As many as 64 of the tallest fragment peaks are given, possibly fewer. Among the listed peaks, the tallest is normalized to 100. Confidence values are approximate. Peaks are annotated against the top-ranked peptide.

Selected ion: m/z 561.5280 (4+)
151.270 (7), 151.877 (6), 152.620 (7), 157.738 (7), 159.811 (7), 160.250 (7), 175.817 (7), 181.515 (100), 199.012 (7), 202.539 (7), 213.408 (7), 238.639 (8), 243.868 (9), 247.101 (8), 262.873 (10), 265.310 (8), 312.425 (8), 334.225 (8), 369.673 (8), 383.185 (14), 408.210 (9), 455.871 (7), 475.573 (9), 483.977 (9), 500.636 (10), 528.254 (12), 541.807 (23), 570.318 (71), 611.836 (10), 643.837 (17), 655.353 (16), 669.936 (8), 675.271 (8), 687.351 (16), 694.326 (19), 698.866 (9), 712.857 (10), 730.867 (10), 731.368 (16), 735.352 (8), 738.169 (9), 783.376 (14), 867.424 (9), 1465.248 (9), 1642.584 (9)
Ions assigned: 383.185 is b9-H2O^2, 528.254 is b6, 541.807 is y11^2, 570.318 is y12^2, 611.836 is y13-CH4SO^2, 643.837 is y13^2, 655.353 is y14-CH4SO^2, 687.351 is y14^2, 694.326 is b8-H2O, 698.866 is y15-CH4SO^2, 730.867 is y15^2, 731.368 is y15^2 M+1, 783.376 is b9
Likeliest peptide: RGAADGPSASSM[Oxidation]GPSAAGARPVTR
Certainty: 90%
PTMs: oxidation on M12
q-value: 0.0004
From protein: Protein kinase domain-containing protein (CHLRE_14g612000v5, A0A2K3CXA7)
Residues whose order the peaks leave open: R1-G6, P7-A9, P14-R24

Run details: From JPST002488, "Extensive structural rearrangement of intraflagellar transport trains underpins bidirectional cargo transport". The sample under study is from Chlamydomonas reinhardtii. Recorded for this sample: strain: CC-4422 (dhc1b-3, mt+); genotype: dhc1b-3 temperature-sensitive dynein-2 heavy chain mutant; material: cilia; treatment: 34 °C for 10 hours, in situ DSSO cross-linking; medium: Tris-acetate-phosphate (TAP); extract: DSSO cross-linked peptides, size exclusion chromatography fraction; fraction: SEC C4. Digestion enzyme: trypsin. Spectra were acquired on Orbitrap Eclipse.